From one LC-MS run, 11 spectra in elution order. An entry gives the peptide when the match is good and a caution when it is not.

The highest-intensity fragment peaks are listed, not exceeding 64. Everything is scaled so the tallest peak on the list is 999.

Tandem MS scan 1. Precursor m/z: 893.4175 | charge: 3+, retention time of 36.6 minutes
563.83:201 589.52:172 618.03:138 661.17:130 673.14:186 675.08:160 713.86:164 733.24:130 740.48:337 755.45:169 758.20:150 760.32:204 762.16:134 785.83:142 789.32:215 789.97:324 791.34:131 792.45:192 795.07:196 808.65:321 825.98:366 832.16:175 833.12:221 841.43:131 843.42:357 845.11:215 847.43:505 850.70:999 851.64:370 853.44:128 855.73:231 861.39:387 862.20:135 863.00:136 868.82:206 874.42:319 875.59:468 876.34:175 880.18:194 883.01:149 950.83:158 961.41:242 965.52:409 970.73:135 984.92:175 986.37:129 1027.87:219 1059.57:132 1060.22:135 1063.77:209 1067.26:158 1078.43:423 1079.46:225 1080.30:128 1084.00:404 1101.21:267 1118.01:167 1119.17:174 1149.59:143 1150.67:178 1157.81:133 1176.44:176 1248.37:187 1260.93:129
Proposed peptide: LKDSGTYTC[Carbamidomethyl]TASNEAGSSSSSAAVAVR picked at isotope +1
Confidence in the match: 60%
Ion assignments: y7 = 673.14 | y16++ = 740.48 | y8 = 760.32 | y9 = 847.43 | y12 = 1078.43 | y12 isotope = 1079.46 | y13 = 1149.59

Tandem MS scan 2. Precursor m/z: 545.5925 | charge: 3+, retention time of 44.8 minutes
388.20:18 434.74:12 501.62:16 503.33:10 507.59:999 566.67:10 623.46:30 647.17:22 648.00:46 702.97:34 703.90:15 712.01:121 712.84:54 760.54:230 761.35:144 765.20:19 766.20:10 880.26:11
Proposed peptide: LARDAN[Deamidated]SENC[Carbamidomethyl]NKNK
Confidence in the match: 15%
Other contenders: LARDANSEN[Deamidated]C[Carbamidomethyl]NKNK (confidence 15%); LARDANSENC[Carbamidomethyl]NKNK picked at isotope +1 (confidence 5%)
Ion assignments (top candidate): y11++ = 648.00

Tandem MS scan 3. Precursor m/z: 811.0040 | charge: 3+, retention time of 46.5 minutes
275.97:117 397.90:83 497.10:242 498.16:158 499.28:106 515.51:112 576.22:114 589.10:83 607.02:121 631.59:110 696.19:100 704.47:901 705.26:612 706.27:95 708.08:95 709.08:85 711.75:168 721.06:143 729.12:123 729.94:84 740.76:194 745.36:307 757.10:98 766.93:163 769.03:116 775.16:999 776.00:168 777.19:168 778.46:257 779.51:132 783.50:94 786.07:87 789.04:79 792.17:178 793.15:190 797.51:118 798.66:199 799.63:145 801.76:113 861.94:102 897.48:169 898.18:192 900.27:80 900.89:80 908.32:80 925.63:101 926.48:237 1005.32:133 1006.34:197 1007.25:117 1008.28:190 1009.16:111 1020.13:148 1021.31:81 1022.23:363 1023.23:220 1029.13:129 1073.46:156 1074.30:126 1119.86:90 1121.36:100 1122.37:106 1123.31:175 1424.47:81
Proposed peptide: GSFQC[Carbamidomethyl]GPC[Carbamidomethyl]QPGFVGDQTSGC[Carbamidomethyl]QR picked at isotope +1
Confidence in the match: 85%
PTMs: carbamidomethylation on C5, carbamidomethylation on C8 and carbamidomethylation on C20; Backbone bonds with an ion: 7 of 21
Ion assignments: b11++ or y5-H2O = 589.10 | y13++ = 704.47 | b13++ = 711.75 | b14++ = 740.76 | y14++ = 769.03 | b15-H2O++ = 789.04 | b16++ = 861.94 | y16++ = 897.48 | b9-NH3 = 1005.32 | y18++ = 1006.34 | y9 = 1008.28 | y9 isotope = 1009.16 | b9 = 1022.23 | b9 isotope = 1023.23

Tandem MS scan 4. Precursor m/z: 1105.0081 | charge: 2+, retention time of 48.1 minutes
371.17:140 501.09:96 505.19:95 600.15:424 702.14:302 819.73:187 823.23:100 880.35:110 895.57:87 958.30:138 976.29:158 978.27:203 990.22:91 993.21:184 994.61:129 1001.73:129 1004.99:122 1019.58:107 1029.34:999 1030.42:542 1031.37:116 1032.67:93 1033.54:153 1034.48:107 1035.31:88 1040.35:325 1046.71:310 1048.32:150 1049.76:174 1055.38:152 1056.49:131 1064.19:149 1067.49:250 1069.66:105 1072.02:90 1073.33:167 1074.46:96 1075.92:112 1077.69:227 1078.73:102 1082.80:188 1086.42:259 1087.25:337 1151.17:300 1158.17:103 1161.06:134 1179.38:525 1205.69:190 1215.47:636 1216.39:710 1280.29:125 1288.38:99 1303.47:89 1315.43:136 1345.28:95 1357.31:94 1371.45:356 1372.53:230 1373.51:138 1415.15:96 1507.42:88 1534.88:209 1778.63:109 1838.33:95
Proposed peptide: VMAEN[Deamidated]EYGVGEPTETTEPVR
Confidence in the match: 45%
Other contenders: VMAENEYGVGEPTETTEPVR picked at isotope +1 (confidence 35%)
Ion assignments (top candidate): y3 = 371.17 | y6 = 702.14 | b9-H2O = 976.29 | y9 = 1029.34 | y9 isotope = 1030.42 | y19++ = 1055.38 | y10 = 1158.17 | y11 = 1215.47 | y13 = 1371.45 | y13 isotope = 1372.53 | b14 = 1507.42 | y16 = 1778.63

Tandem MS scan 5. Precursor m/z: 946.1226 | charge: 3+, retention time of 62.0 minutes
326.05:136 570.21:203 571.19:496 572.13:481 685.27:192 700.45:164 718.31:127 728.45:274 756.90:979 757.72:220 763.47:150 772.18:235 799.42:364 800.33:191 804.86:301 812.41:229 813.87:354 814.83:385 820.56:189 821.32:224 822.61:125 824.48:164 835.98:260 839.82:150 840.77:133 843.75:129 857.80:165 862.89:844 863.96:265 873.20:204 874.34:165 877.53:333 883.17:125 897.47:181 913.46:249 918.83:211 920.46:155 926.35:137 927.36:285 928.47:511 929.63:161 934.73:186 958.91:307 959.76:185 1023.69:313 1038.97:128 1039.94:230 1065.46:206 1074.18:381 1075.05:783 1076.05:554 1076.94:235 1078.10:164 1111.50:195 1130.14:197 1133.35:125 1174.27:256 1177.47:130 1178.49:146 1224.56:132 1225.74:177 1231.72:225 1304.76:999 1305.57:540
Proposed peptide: QVFNSLTEYIQGPC[Carbamidomethyl]TGNQQSLAHSR picked at isotope +1
Confidence in the match: 90%
PTMs: carbamidomethylation on C14; Backbone bonds with an ion: 9 of 24
Ion assignments: y13++ = 728.45 | y14++ = 756.90 | y22+++ or y15++ = 821.32 | y16++ = 877.53 | y8 = 926.35 | y17++ = 958.91 | y18++ = 1023.69 | y19++ = 1074.18 | y21++ = 1174.27 | b10-NH3 = 1178.49 | y23++ = 1304.76

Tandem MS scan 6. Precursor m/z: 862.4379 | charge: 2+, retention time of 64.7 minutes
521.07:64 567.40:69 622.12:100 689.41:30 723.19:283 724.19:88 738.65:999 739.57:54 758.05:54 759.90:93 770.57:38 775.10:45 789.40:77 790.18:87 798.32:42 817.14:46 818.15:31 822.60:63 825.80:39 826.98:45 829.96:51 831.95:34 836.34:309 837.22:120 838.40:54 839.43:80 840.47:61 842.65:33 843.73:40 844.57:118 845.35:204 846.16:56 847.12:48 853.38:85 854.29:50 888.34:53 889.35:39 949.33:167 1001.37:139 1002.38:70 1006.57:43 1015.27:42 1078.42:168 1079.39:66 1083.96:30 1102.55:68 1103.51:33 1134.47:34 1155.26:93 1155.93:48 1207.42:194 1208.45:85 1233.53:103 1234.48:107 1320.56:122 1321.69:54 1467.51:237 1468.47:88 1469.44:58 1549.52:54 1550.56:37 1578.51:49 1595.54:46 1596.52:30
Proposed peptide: KQFLEELLTTQCDR
Confidence in the match: 99%
PTMs: none; Precursor error: +0.1 ppm; Backbone bonds with an ion: 11 of 13
Ion assignments: y4 = 521.07 | y5 = 622.12 | y6 = 723.19 | y6 isotope = 724.19 | y13++ = 798.32 | y7 = 836.34 | y7 isotope = 837.22 | prec-H2O++ = 853.38 | b7 = 888.34 | y8 = 949.33 | b8 = 1001.37 | b8 isotope = 1002.38 | y9 = 1078.42 | y9 isotope = 1079.39 | b9 = 1102.55 | b9 isotope = 1103.51 | y10 = 1207.42 | y10 isotope = 1208.45 | y11 = 1320.56 | y11 isotope = 1321.69 | y12 = 1467.51 | y12 isotope = 1468.47 | b13 = 1549.52 | b13 isotope = 1550.56

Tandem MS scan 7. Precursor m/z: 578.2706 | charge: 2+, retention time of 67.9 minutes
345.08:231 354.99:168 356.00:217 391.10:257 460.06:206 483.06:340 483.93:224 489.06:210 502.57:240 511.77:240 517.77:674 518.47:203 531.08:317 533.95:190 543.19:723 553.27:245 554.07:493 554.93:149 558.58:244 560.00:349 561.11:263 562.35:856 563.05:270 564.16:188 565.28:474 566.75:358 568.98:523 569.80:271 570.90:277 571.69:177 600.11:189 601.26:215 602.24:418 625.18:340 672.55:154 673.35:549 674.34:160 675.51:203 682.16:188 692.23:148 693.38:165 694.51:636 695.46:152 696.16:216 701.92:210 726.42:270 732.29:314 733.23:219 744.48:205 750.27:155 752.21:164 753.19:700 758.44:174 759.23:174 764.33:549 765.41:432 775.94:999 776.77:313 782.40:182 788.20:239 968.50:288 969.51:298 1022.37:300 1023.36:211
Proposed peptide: AIGAFAAADSFD
Confidence in the match: 99%
PTMs: none; Precursor error: +1.9 ppm; Backbone bonds with an ion: 6 of 11
Ion assignments: b5 = 460.06 | y4 = 483.06 | b6 = 531.08 | y5 = 554.07 | y5 isotope = 554.93 | prec-H2O++ = 568.98 | b7 = 602.24 | y6 = 625.18 | b8 = 673.35 | b8 isotope = 674.34 | y7 = 696.16 | b9 = 788.20 | b11 = 1022.37 | b11 isotope = 1023.36

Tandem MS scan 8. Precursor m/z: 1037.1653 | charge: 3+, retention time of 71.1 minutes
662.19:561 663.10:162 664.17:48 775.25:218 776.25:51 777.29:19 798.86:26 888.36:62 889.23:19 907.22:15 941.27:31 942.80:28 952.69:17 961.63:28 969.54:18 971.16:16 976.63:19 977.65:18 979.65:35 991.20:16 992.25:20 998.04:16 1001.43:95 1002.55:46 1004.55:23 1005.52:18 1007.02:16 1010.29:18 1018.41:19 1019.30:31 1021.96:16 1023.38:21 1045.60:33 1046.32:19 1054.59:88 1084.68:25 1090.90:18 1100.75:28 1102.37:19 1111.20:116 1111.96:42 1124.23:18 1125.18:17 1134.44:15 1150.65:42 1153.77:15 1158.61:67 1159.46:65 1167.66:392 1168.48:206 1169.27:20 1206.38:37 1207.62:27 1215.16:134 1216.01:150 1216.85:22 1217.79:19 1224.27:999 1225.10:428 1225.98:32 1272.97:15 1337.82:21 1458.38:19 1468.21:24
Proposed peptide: DGVHDIPEDAQLETAENSSVIIIPEC[Carbamidomethyl]TR picked at isotope +1
Confidence in the match: 90%
PTMs: carbamidomethylation on C26; Backbone bonds with an ion: 5 of 27
Ion assignments: y5 = 662.19 | y5 isotope = 663.10 | y6 = 775.25 | y6 isotope = 776.25 | y7 = 888.36 | y7 isotope = 889.23 | b18++ = 961.63 | y8 = 1001.43 | y8 isotope = 1002.55 | b20++ = 1054.59 | b21++ = 1111.20 | b22-H2O++ = 1158.61 | b22++ = 1167.66 | b23-H2O++ = 1215.16 | b23++ = 1224.27

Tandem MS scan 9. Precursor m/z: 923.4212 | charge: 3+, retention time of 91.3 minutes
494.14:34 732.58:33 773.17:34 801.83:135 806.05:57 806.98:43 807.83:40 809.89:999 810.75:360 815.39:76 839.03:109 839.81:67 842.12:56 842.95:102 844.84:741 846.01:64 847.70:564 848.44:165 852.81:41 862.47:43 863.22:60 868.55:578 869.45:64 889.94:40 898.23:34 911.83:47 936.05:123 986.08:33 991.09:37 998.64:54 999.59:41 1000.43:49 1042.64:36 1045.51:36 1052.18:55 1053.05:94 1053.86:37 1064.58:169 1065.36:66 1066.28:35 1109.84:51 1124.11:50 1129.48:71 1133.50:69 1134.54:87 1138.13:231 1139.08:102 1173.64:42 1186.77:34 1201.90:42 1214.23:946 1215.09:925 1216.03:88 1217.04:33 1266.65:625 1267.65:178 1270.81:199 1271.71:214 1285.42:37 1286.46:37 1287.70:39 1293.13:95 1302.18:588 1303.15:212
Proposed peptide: AGAEGSSNVFSMFDQTQIQEFKEAF
Confidence in the match: 80%
Ion assignments: y4 = 494.14 | b18++ = 936.05 | y16++ = 998.64 | b20++ = 1064.58 | b21++ = 1138.13 | b23++ = 1266.65 | b24-H2O++ = 1293.13 | b24++ = 1302.18

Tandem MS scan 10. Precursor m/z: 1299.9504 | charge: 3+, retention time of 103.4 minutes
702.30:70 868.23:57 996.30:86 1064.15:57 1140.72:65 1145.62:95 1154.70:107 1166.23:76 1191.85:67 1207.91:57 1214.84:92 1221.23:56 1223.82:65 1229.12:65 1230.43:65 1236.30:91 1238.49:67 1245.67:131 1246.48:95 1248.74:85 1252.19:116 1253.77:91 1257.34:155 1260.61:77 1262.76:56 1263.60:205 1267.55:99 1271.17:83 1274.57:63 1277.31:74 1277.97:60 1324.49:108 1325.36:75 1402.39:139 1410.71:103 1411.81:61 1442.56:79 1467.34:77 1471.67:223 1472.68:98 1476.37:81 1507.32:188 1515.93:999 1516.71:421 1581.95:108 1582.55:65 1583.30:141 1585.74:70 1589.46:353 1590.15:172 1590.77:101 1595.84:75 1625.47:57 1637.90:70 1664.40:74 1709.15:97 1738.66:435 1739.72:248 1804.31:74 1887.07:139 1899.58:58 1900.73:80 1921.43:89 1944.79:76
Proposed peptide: LYGEQEFPIC[Carbamidomethyl]QEYLDGVIQFYHTTIESVDFQK picked at isotope +1
Confidence in the match: 35%
Ion assignments: b6-H2O = 702.30 | y18++ = 1064.15 | y28+++ = 1145.62 | y30+++ = 1207.91 | y23++ = 1410.71 | y25++ = 1515.93 | y26++ = 1589.46 | y28-H2O++ or y28-NH3++ = 1709.15 | b29++ = 1738.66

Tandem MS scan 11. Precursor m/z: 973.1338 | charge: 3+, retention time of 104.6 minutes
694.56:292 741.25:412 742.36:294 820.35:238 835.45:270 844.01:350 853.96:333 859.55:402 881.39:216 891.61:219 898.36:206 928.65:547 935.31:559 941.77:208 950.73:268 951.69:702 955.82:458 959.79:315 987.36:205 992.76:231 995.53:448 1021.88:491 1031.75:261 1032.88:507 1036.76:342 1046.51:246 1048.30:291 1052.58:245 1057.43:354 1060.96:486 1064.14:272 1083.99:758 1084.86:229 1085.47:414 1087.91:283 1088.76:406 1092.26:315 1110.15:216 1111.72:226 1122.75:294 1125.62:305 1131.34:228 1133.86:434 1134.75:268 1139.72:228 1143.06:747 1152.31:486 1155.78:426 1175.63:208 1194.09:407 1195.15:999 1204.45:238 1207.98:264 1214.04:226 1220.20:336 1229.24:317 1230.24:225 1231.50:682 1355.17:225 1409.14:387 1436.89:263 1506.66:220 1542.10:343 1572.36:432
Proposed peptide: TVGCVAGDEESYTVFKDLFDPIIQDR
Confidence in the match: 60%
Ion assignments: y6 = 741.25 | y21+++ = 820.35 | b16++ = 844.01 | y14++ = 853.96 | y15++ = 935.31 | b19++ = 1031.75 | b11 = 1048.30 | y20++ or b22++ = 1194.09 | y10 = 1231.50 | y25++ = 1409.14 | y12 = 1506.66

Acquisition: The sample was digested using trypsin. These are CID spectra. Fragment m/z values are accurate only to about 0.5.